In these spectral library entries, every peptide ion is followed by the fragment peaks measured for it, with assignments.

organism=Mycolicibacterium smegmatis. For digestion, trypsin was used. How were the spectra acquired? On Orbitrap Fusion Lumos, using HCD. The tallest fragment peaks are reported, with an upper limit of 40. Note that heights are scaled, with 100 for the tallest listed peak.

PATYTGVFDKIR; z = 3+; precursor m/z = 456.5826
678.390:100 "y5"
416.296:61 "y3"
531.323:60 "y4"
935.526:49 "y8"
237.122:49 "internal TY-CO"
141.102:44 "a2"
834.479:42 "y7"
120.080:38 "imm(F)"
339.699:36 "y5++"
169.096:30 "b2"
573.264:29 "b6-H2O"
468.267:28 "y8++"
136.075:27 "imm(Y)"
175.118:25 "y1"
265.117:21 "internal TY"
600.322:21 "y10++"
635.841:20 "y11++"
549.798:19 "y9++"
288.202:16 "y2"
129.102:14
555.255:13
777.458:11 "y6"
318.143:11
200.138:10 "y3-NH3++"
270.144:10 "b3"
1098.589:9 "y9"
320.096:9
258.625:9
389.233:6 "y6++"
327.165:6
986.571:3
917.516:2 "y8-H2O"
945.505:2
817.460:2 "y7-NH3"
1080.586:2 "y9-H2O"
Conf.: 99%

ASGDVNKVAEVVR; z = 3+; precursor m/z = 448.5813
573.332:100 "y5"
672.400:75 "y6"
636.845:42 "y12++"
593.330:41 "y11++"
131.081:31 "a2"
159.076:27 "b2"
502.296:24 "y4"
800.495:22 "y7"
914.537:22 "y8"
175.118:21 "y1"
373.254:19 "y3"
129.102:19
260.086:18 "internal SGD"
243.144:17 "internal NK"
457.772:17 "y8++"
226.117:16
362.025:14
564.819:13 "y10++"
274.186:9 "y2"
628.336:8 "y12-NH3++"
400.751:7 "y7++"
361.025:7
498.793:7 "y9-NH3++"
214.117:7 "internal VN"
272.123:6 "internal GDV"
342.212:6 "internal VNK"
331.160:6
187.107:5
897.510:5 "y8-NH3"
360.027:5
145.060:5 "internal SG"
700.358:5
771.396:4 "b8"
740.425:2
1013.610:2 "y9"
925.505:2
Conf.: 99%